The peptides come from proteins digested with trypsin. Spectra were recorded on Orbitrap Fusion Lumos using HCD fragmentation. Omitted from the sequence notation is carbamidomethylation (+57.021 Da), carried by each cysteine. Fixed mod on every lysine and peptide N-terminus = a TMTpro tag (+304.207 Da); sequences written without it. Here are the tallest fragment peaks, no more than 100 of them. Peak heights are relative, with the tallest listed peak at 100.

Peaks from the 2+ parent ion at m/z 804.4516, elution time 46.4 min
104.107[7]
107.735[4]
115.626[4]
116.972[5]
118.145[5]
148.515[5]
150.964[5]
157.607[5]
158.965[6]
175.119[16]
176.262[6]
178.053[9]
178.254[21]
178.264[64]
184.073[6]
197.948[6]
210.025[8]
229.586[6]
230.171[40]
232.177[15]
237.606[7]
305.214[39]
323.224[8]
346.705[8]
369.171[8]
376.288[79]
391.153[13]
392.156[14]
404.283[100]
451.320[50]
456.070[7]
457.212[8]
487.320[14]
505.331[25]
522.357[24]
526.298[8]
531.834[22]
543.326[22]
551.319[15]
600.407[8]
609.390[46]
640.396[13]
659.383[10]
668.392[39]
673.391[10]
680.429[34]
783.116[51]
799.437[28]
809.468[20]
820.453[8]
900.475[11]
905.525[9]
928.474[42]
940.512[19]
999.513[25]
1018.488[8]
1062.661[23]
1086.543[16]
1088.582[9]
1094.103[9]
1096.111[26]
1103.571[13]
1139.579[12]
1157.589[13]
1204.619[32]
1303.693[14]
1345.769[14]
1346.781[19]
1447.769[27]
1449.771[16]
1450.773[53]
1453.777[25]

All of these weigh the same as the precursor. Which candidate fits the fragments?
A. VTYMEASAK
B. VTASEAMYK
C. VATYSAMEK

A, i.e. VTYMEASAK. Matching b and y ions: 16 for A, 6 for B and 4 for C.

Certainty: 0.99
Assignments: 305.214: tag ion; 376.288: a1+; 404.283: b1+; 451.320: y1+; 487.320: b2-H2O+; 505.331: b2+; 522.357: y2+; 609.390: y3+; 640.396: a3+; 668.392: b3+; 680.429: y4+; 799.437: b4+; 809.468: y5+; 928.474: b5+; 940.512: y6+; 999.513: b6+; 1086.543: b7+; 1103.571: y7+; 1139.579: b8-H2O+; 1157.589: b8+; 1204.619: y8+